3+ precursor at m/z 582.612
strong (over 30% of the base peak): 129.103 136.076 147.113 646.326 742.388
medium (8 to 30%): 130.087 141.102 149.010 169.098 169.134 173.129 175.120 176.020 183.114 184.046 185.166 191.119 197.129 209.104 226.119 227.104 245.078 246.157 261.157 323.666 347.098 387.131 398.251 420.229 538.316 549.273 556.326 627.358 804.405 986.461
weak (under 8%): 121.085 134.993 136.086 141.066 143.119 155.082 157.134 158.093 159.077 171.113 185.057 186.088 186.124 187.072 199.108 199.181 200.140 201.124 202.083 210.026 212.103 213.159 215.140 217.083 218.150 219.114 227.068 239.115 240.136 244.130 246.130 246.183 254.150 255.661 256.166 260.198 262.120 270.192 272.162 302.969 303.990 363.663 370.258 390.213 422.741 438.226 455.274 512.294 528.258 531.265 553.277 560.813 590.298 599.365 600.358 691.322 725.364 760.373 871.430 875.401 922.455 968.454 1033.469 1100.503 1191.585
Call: RLQGTADEDNPEC[Carbamidomethyl]LK
Probability correct: 0.99
Modifications: carbamidomethylation on C13; Chemical formula: C70H116N22O28S; Calculated monoisotopic mass: 1744.8050 Da; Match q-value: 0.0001; Protein: Hypothetical (Triheme) protein (KsCSTR_28140, Q1Q0T9); Residues: 66-80; Protein's organism: Kuenenia stuttgartiensis; Order taken from the database: R1-L2
Annotated peaks:
147.113	y(1) +K
260.198	y(2) +L
420.229	y(3) +C[Carbamidomethyl]
549.273	y(4) +E
646.326	y(5) +P
323.666	y(5)++
760.373	y(6) +N
875.401	y(7) +D
270.192	b(2) +RL
398.251	b(3) +Q
455.274	b(4) +G
556.326	b(5) +T
627.358	b(6) +A
742.388	b(7) +D
871.430	b(8) +E
986.461	b(9) +D
1100.503	b(10) +N
129.103	y(1)-H2O
130.087	y(1)-NH3
531.265	y(4)-H2O
191.119	b(3)-NH3++
538.316	b(5)-H2O
725.364	b(7)-NH3
968.454	b(9)-H2O
370.258	a(3)
599.365	a(6)

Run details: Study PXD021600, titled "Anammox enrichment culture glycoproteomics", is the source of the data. The study covers Candidatus Kuenenia stuttgartensis and Candidatus Brocadia sapporoensis. Sample conditions: material: enrichment culture biomass. Cleavage enzyme: trypsin. Acquisition: HCD on Q Exactive.